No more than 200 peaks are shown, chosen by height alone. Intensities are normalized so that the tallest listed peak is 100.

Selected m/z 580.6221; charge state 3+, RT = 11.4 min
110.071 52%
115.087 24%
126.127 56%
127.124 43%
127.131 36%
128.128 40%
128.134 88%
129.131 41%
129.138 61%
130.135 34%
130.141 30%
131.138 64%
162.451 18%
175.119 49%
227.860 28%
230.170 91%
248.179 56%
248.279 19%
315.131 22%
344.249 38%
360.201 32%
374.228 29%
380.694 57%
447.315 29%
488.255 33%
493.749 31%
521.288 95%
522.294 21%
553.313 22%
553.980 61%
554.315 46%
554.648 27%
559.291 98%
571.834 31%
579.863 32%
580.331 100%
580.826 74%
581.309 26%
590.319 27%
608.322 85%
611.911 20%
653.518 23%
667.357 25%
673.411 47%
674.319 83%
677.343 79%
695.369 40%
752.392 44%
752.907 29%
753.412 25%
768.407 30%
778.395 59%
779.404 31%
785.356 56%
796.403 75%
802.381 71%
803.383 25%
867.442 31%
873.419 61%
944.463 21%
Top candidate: [+229.1629]-GSFSSTAAQDAQGQR 0.99
Formula: C68[13C]4H115N22[15N]O27; Precursor error: +0.4 ppm; Intensity explained: 68%; Cleavages seen: 12 of 14; Species: Homo sapiens; Residues the ladder does not order: G1-S2, G13-Q14
What each peak is: 580.331 a(4), 559.291 y(5), 521.288 b(3), 230.170 intact tag, 128.134 reporter, 608.322 b(4), 674.319 y(6), 677.343 b(5)-H2O, 796.403 b(6), 802.381 y(7), 131.138 reporter, 873.419 y(8), 129.138 reporter, 778.395 b(6)-H2O, 785.356 y(7)-NH3, 126.127 reporter, 175.119 y(1), 127.124 reporter, 129.131 reporter, 695.369 b(5), 128.128 reporter, 127.131 reporter, 130.135 reporter, 488.255 y(4), 360.201 y(3), 779.404 b(6)-H2O isotope, 867.442 b(7), 130.141 reporter, 768.407 a(6), 374.228 b(2), 590.319 b(4)-H2O, 667.357 a(5), 803.383 y(7) isotope, 315.131 int AQD, 944.463 y(9), 522.294 b(3) isotope

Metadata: Biological source: Homo sapiens. The study characterizes the vitreous proteome and phosphoproteome of patients with idiopathic epiretinal membrane, compared with patients with idiopathic macular hole as controls, to find fibrosis-related biomarkers and therapeutic targets. Samples were TMT-labelled and pooled, with parallel reaction monitoring used for verification. The sample: material: vitreous humor. The peptides come from proteins digested with trypsin. The instrument in this experiment was Orbitrap Exploris 480; ions were fragmented by HCD.